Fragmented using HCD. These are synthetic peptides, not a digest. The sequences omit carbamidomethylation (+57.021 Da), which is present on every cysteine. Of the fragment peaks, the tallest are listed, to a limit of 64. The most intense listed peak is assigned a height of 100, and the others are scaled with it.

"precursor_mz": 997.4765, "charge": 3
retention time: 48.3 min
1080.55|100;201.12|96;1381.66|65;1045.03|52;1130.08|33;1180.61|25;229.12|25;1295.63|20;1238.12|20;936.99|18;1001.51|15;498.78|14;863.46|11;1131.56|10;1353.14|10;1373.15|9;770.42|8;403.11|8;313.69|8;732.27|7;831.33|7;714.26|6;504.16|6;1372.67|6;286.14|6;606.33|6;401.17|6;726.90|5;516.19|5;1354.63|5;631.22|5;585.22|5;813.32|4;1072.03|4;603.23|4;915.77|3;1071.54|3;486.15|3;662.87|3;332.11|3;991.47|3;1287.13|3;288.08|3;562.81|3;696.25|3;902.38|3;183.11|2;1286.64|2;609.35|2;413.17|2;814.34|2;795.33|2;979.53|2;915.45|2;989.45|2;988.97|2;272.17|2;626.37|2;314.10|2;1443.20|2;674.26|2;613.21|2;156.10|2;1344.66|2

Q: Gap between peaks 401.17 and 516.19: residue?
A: It works out to 115.02, which fits aspartate (D) (residue mass 115.03).

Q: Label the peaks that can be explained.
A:
272.17 y2
626.37 y5
313.69 y5++
498.78 y9++
562.81 y10++
606.33 y11++
662.87 y12++
726.90 y14++
770.42 y15++
863.46 y16++
936.99 y17++
1001.51 y18++
1045.03 y19++
1080.55 y20++
1130.08 y21++
1180.61 y22++
1238.12 y23++
1295.63 y24++
1353.14 y25++
1381.66 y26++
229.12 b2
286.14 b3
401.17 b4
516.19 b5
631.22 b6
732.27 b7
831.33 b8
902.38 b9
609.35 y5-NH3
979.53 y9-NH3
1071.54 y20-H2O++
1072.03 y20-NH3++
1287.13 y24-NH3++
1373.15 y26-NH3++
613.21 b6-H2O
714.26 b7-H2O
813.32 b8-H2O
201.12 a2
603.23 a6
991.47 prec-H2O+++
288.08 GDD internal
314.10 DDT-H2O internal
332.11 DDT internal
403.11 GDDD internal

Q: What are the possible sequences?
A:
1. DIGDDDTVASEFWSGALSQPSSVPTRPR (99%)

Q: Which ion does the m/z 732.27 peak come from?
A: The signal at m/z 732.27 corresponds to b7, namely the first 7 residues (DIGDDDT), charge 1+.